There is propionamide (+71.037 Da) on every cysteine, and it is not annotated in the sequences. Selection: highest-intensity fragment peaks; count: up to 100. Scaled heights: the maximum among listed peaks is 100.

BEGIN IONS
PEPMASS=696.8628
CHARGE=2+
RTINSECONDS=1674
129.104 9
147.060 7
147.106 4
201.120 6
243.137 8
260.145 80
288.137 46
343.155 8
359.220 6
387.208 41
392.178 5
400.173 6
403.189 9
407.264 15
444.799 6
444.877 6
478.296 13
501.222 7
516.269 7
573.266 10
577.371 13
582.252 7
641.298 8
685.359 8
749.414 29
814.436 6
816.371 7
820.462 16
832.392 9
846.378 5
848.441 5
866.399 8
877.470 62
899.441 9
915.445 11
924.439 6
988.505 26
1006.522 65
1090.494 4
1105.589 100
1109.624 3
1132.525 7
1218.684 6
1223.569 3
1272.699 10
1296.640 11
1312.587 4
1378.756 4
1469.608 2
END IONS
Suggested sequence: CLVEGAGDVAFIK
Confidence in the match: confident
PTMs: only the fixed ones | Molecular formula: C62H101N15O19S | Theoretical neutral mass: 1391.7119 Da | Error: -0.6 ppm | Bond coverage: 9 of 12 | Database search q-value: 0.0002 | Order taken from the database: G7-D8, F11-K13
Annotated peaks: 407.26 y3 +FIK, 478.30 y4 +A, 577.37 y5 +V, 749.41 y7 +GD, 820.46 y8 +A, 877.47 y9 +G, 1006.52 y10 +E, 1105.59 y11 +V, 1218.68 y12 +L, 288.14 b2 +CL, 387.21 b3 +V, 573.27 b5 +EG, 816.37 b8 +AGD, 129.10 y1-H2O, 988.51 y10-H2O, 147.06 a1, 260.15 a2

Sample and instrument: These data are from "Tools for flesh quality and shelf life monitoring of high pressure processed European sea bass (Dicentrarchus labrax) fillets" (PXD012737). Sample species: Dicentrarchus labrax. Sample conditions: run type: pooled QC. The protease here was trypsin. Spectra were acquired on TripleTOF 5600.